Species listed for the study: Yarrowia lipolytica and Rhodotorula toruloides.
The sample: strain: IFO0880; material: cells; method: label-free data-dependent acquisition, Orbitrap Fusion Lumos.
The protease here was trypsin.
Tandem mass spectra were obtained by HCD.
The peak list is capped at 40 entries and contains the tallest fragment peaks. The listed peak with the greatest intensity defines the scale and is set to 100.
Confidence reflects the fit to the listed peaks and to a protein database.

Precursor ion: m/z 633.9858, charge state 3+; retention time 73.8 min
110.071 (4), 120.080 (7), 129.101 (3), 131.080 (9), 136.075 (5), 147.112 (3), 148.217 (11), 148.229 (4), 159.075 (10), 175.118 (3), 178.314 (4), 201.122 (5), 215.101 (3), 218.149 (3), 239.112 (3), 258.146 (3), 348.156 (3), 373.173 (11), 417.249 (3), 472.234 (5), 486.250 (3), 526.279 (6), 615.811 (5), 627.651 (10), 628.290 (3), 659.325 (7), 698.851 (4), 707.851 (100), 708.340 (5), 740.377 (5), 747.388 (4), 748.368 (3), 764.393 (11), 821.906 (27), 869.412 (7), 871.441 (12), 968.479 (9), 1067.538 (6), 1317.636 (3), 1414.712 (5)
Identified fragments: 175.118 [y1]; 417.249 [y3]; 740.377 [y6]; 869.412 [y7]; 968.479 [y8]; 1067.538 [y9]; 615.811 [y10 2+]; 1317.636 [y11]; 659.325 [y11 2+]; 1414.712 [y12]; 707.851 [y12 2+]; 764.393 [y13 2+]; 821.906 [y14 2+]; 871.441 [y15 2+]; 159.075 [b2]; 258.146 [b3]; 373.173 [b4]; 486.250 [b5]; 698.851 [y12-H2O 2+]; 131.080 [a2]; 215.101 [internal VD]; 348.156 [internal PSY]; 110.071 [H immonium]; 136.075 [Y immonium]
Candidate: SAVDIPSYVVEHADELR (firm, 99%)
PTMs: none
Mass error: -1.0 ppm
Bonds covered: 12 of 16
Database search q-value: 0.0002
Precursor neutral mass: 1898.936 Da